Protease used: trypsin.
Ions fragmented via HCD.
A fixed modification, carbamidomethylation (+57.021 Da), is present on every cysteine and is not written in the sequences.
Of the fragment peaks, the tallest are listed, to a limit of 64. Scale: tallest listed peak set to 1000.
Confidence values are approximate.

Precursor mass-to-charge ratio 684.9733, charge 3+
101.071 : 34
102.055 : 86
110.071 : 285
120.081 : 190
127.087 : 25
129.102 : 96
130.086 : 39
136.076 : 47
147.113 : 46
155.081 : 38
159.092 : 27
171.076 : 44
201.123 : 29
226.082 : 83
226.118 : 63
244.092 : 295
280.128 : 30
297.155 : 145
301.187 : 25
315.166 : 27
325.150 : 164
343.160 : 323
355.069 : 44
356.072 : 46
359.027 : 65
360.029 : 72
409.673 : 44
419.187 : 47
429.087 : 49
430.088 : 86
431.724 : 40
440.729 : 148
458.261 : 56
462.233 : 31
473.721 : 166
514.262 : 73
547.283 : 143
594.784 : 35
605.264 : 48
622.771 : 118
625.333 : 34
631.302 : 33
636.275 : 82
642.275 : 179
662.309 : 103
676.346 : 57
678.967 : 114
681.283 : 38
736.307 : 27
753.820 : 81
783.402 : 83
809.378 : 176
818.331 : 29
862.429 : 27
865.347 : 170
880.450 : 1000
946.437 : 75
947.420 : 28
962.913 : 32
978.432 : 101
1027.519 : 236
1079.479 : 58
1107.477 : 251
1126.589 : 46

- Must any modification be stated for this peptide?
  The answer is yes: acetylation on the N-terminus.

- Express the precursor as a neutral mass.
  From (m/z − 1.00728) × 3 we get 2051.898 Da.

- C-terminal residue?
  It is lysine (K).

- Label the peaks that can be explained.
  147.113,y1 +K
547.283,y4 +ERD
662.309,y5 +D
809.378,y6 +F
946.437,y7 +H
473.721,y7++
594.784,y9++ +LE
605.264,b5
736.307,b6 +M
865.347,b7 +E
978.432,b8 +L
1107.477,b9 +E
622.771,b10++ +H
753.820,b12++ +FD
129.102,y1-H2O
130.086,y1-NH3
102.055,a1
1079.479,a9
678.967,precursor-H2O+++
110.071,imm. H
120.081,imm. F

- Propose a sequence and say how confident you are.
  [Acetyl]-SFGRDMELEHFDERDK, 99%